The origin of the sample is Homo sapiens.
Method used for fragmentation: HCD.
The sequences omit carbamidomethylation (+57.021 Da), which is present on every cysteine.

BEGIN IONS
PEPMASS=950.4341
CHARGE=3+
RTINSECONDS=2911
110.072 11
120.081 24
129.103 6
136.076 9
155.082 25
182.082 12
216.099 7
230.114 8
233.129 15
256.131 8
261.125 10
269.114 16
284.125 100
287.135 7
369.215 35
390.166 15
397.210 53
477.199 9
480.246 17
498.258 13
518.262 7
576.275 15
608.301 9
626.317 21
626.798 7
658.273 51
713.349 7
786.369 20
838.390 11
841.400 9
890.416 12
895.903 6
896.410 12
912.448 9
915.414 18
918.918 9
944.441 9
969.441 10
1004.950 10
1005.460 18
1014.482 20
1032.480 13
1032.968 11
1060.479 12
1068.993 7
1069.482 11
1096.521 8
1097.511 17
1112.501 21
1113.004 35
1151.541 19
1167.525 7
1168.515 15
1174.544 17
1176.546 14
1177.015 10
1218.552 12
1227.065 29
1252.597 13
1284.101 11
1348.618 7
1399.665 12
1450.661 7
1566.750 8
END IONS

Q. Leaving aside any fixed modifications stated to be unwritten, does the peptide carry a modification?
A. No modification to report.

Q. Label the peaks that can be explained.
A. y1 +Y = 182.08; y2 +S = 269.11; y5 +PYE = 658.27; y6 +K = 786.37; y7 +E = 915.41; y8 +V = 1014.48; y9 +H = 1151.54; y9^2+ = 576.28; y10 +T = 1252.60; y10^2+ = 626.80; y11 +F = 1399.67; y13^2+ +FE = 838.39; y14^2+ +D = 895.90; y15^2+ +F = 969.44; y16^2+ +A = 1004.95; y17^2+ +Q = 1068.99; y18^2+ +S = 1112.50; y20^2+ +TQ = 1227.07; b2 +PG = 155.08; b3 +E = 284.13; b4 +I = 397.21; b5 +T = 498.26; b6 +Q = 626.32; b7 +S = 713.35; b8 +Q = 841.40; b9 +A = 912.45; b11 +FD = 1174.54; b13 +FE = 1450.66; b18^2+ = 1032.48; b19^2+ +K = 1096.52; y17-17^2+ = 1060.48; y19-18^2+ = 1167.53; y20-17^2+ = 1218.55; b5-18 = 480.25; b6-18 = 608.30; a3 = 256.13; a4 = 369.22; parent-18^3+ = 944.44; QS internal = 216.10; TQ internal = 230.11; PY-28 internal = 233.13; PY internal = 261.13; SQA internal = 287.14; PYE internal = 390.17; PYES internal = 477.20; EKPY internal = 518.26; imm. H = 110.07; imm. F = 120.08; imm. Y = 136.08; y14^2+ isotope = 896.41; y16^2+ isotope = 1005.46; y18^2+ isotope = 1113.00

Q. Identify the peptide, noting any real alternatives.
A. PGEITQSQAFDFEFTHVEKPYESY, 0.99

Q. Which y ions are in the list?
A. y1, y2, y5, y6, y7, y8, y9, y10, y11, y13, y14, y15, y16, y17, y18 and y20.